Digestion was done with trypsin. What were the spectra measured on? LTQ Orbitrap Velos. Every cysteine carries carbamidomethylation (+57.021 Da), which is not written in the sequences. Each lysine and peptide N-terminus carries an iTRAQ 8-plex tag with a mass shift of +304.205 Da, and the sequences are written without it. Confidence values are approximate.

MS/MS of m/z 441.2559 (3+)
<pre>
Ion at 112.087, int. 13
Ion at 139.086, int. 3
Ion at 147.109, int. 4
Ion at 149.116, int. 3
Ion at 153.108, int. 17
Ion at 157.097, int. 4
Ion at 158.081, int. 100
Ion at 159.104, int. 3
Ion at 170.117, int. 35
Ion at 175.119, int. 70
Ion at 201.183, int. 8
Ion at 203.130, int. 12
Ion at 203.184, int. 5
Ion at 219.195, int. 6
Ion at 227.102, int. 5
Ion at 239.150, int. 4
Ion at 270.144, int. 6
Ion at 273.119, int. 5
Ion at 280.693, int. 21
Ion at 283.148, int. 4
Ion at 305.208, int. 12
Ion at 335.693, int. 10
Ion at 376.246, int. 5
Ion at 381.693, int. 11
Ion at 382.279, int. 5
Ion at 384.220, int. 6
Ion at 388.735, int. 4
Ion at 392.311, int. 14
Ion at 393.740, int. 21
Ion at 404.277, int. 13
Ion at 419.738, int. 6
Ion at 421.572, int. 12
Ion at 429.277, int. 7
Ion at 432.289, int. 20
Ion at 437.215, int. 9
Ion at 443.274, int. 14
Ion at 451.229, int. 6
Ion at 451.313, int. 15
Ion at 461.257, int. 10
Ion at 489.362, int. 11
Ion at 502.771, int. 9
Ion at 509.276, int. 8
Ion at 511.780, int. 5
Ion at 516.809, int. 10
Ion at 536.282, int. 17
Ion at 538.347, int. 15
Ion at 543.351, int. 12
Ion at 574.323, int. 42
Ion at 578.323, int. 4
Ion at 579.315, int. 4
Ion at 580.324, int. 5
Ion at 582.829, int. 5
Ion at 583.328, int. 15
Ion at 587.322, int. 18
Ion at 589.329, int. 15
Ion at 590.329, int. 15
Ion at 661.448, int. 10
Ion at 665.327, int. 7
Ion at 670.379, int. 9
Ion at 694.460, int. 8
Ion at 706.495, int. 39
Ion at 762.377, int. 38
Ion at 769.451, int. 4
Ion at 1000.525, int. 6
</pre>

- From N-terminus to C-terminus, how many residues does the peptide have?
  8 residues long.

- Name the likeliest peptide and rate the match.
  VRPEVFDR
Conf.: confident
Alternative assignments: -

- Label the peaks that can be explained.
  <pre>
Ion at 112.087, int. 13 [immonium R-NH3]
Ion at 139.086, int. 3 [unassigned]
Ion at 147.109, int. 4 [unassigned]
Ion at 149.116, int. 3 [unassigned]
Ion at 153.108, int. 17 [unassigned]
Ion at 157.097, int. 4 [unassigned]
Ion at 158.081, int. 100 [unassigned]
Ion at 159.104, int. 3 [unassigned]
Ion at 170.117, int. 35 [unassigned]
Ion at 175.119, int. 70 [y1]
Ion at 201.183, int. 8 [unassigned]
Ion at 203.130, int. 12 [unassigned]
Ion at 203.184, int. 5 [unassigned]
Ion at 219.195, int. 6 [unassigned]
Ion at 227.102, int. 5 [unassigned]
Ion at 239.150, int. 4 [unassigned]
Ion at 270.144, int. 6 [unassigned]
Ion at 273.119, int. 5 [y2-NH3]
Ion at 280.693, int. 21 [b2++]
Ion at 283.148, int. 4 [unassigned]
Ion at 305.208, int. 12 [unassigned]
Ion at 335.693, int. 10 [unassigned]
Ion at 376.246, int. 5 [unassigned]
Ion at 381.693, int. 11 [y6++]
Ion at 382.279, int. 5 [unassigned]
Ion at 384.220, int. 6 [unassigned]
Ion at 388.735, int. 4 [unassigned]
Ion at 392.311, int. 14 [unassigned]
Ion at 393.740, int. 21 [b4++]
Ion at 404.277, int. 13 [b1]
Ion at 419.738, int. 6 [unassigned]
Ion at 421.572, int. 12 [unassigned]
Ion at 429.277, int. 7 [unassigned]
Ion at 432.289, int. 20 [unassigned]
Ion at 437.215, int. 9 [y3]
Ion at 443.274, int. 14 [b5++]
Ion at 451.229, int. 6 [y7-NH3++]
Ion at 451.313, int. 15 [unassigned]
Ion at 461.257, int. 10 [unassigned]
Ion at 489.362, int. 11 [unassigned]
Ion at 502.771, int. 9 [unassigned]
Ion at 509.276, int. 8 [unassigned]
Ion at 511.780, int. 5 [unassigned]
Ion at 516.809, int. 10 [b6++]
Ion at 536.282, int. 17 [y4]
Ion at 538.347, int. 15 [unassigned]
Ion at 543.351, int. 12 [b2-NH3]
Ion at 574.323, int. 42 [b7++]
Ion at 578.323, int. 4 [unassigned]
Ion at 579.315, int. 4 [unassigned]
Ion at 580.324, int. 5 [unassigned]
Ion at 582.829, int. 5 [unassigned]
Ion at 583.328, int. 15 [unassigned]
Ion at 587.322, int. 18 [unassigned]
Ion at 589.329, int. 15 [unassigned]
Ion at 590.329, int. 15 [unassigned]
Ion at 661.448, int. 10 [unassigned]
Ion at 665.327, int. 7 [y5]
Ion at 670.379, int. 9 [unassigned]
Ion at 694.460, int. 8 [unassigned]
Ion at 706.495, int. 39 [unassigned]
Ion at 762.377, int. 38 [y6]
Ion at 769.451, int. 4 [b4-NH3]
Ion at 1000.525, int. 6 [unassigned]
</pre>